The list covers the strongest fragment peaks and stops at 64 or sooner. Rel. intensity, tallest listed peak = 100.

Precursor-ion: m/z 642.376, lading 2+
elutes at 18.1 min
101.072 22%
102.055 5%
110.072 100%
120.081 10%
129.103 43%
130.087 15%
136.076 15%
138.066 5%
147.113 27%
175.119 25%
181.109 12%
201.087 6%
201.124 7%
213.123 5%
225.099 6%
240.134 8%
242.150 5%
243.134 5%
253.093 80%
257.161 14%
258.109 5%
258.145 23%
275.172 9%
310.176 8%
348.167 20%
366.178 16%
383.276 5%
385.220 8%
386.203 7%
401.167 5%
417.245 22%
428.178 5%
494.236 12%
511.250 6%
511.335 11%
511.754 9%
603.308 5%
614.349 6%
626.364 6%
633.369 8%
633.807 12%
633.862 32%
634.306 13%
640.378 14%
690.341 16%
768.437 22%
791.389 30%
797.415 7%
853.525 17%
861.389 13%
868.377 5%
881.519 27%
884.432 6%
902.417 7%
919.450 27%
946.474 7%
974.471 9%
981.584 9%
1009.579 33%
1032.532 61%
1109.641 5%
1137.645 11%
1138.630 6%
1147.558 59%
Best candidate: RLLQEQLQQK
Estimated confidence: 0.99
Modifications: none
Share of listed intensity explained: 35%
Backbone bonds with an ion: 7 of 9
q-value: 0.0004
Measured neutral mass: 1282.737 Da
Order not shown by the fragments: R1-L3
Peak annotations: 147.113 -> y1; 275.172 -> y2; 383.276 -> b3; 511.335 -> b4; 640.378 -> b5; 768.437 -> b6; 881.519 -> b7; 1009.579 -> b8; 1137.645 -> b9; 129.103 -> y1-H2O; 130.087 -> y1-NH3; 257.161 -> y2-H2O; 258.145 -> y2-NH3; 385.220 -> y3-H2O; 386.203 -> y3-NH3; 1109.641 -> y9-H2O; 853.525 -> a7; 981.584 -> a8; 633.369 -> precursor-H2O²⁺; 633.862 -> precursor-NH3²⁺; 101.072 -> Q immonium; 102.055 -> E immonium
Apparently also in the isolation window: HDLQTSADLER [z=2] - 175.119 -> y1; 253.093 -> b2; 366.178 -> b3; 417.245 -> y3; 494.236 -> b4; 603.308 -> y5; 690.341 -> y6; 791.389 -> y7; 868.377 -> b8; 919.450 -> y8; 1032.532 -> y9; 1147.558 -> y10

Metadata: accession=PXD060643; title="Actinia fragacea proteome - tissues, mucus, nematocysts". Sample origin: Actinia fragacea. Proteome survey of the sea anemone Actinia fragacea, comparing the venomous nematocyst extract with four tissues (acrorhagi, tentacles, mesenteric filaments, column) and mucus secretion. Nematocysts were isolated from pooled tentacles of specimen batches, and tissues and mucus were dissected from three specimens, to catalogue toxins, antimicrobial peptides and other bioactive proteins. Conditions of this sample: extract: SDT buffer protein extract, trypsin digest. Protein digestion was performed with trypsin. Run on Q Exactive HF, fragmented with HCD.